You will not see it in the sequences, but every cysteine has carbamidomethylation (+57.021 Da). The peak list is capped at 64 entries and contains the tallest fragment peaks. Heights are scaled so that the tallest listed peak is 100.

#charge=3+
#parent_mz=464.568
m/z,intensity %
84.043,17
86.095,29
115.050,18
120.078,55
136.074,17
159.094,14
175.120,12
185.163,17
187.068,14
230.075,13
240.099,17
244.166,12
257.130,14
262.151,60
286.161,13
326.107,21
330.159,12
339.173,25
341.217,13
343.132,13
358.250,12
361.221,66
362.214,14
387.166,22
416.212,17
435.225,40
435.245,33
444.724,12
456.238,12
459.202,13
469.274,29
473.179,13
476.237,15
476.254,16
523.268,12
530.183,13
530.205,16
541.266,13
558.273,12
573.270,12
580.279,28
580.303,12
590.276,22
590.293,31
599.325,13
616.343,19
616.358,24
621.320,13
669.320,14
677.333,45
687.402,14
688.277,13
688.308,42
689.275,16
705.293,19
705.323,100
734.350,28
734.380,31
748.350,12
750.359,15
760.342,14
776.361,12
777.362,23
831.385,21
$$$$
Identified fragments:
- 175.120: y1+
- 262.151: y2+
- 361.221: y3+
- 476.254: y4+
- 590.293: y5+
- 705.323: y6+
- 776.361: y7+
- 590.276: y10++
- 341.217: b3+
- 469.274: b4+
- 616.343: b5+
- 573.270: y5-NH3+
- 688.277: y6-NH3+
- 599.325: b5-NH3+
- 185.163: a2+
- 84.043: immonium Q-NH3
- 86.095: immonium L/I
- 120.078: immonium F
Shortlist:
#1 VLQQFADNDVSR (secure)
Protein match: Peroxisomal multifunctional enzyme type 2 (HSD17B4, P51659)
Taxon: Homo sapiens

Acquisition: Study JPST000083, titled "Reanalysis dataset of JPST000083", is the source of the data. Sample organism: Homo sapiens. iPSC protein digest analysed without prefractionation on a two-meter monolithic silica C18 capillary column coupled to a TripleTOF 5600; data searched with ProteinPilot, X!Tandem and Comet against UniProt/Swiss-Prot human. The sample: strain: 414C2 induced pluripotent stem cell line; material: cells. Proteolysis: trypsin. Mass spectrometer used: TripleTOF 5600.